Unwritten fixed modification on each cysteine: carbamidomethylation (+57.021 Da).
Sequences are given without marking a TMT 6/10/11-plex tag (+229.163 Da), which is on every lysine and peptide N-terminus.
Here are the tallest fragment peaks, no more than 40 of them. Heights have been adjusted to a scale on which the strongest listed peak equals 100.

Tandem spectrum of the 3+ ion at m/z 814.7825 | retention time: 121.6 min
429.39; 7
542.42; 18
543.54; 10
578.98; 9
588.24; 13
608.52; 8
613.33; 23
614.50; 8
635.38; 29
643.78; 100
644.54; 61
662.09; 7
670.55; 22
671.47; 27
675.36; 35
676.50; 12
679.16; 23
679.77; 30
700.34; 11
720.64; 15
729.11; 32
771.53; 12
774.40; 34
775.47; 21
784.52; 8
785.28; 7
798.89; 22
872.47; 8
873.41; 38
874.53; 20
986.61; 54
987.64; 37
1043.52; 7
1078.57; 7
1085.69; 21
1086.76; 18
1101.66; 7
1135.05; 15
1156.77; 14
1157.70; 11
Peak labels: 588.24 y4, 675.36 y5 +S, 774.40 y6 +V, 873.41 y7 +V, 1085.69 y9 +VL, 1156.77 y10 +A, 578.98 y10 2+, 671.47 y12 2+ +NA, 1043.52 y20 2+, 429.39 b2 +QA, 542.42 b3 +L, 613.33 b4 +A, 700.34 b5 +S, 771.53 b6 +A, 872.47 b7 +T, 1101.66 b9 +ND, 608.52 b10 2+ +N, 643.78 b11 2+ +A, 679.77 b12 2+ +A, 1078.57 b19 2+, 1135.05 b20 2+ +L, 670.55 b12-H2O 2+, 729.11 y13 2+ or b13 2+, 986.61 y8 or b8, 676.50 y5 13C, 775.47 y6 13C, 874.53 y7 13C, 1086.76 y9 13C, 1157.70 y10 13C
Proposed sequence: QALASATNDNAAVLVVSHYLR (confidence 0.99)
Calculated monoisotopic mass: 2441.3230 Da | Error: +1.1 ppm | Bonds covered: 17 of 20 | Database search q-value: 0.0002 | Protein: 26S proteasome non-ATPase regulatory subunit 7 B (PAPYR_5107, A0ABQ8UIJ9) | Protein positions: 272-292 | Precursor neutral mass: 2441.326 Da | Residues the ladder does not order: N8-D9, V13-L14, H18-Y19

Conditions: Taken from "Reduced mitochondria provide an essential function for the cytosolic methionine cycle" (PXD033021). The sample was prepared from Paratrimastix pyriformis. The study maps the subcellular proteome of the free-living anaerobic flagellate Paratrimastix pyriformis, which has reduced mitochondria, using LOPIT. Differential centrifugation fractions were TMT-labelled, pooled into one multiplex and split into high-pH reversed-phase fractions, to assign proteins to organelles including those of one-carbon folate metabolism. Recorded for this sample: material: cells; tmt channels: differential centrifugation subcellular fractions (LOPIT). Cleavage enzyme: trypsin. Instrument = Orbitrap Fusion; fragmentation = CID. Expect fragment mass errors of up to 0.5 m/z.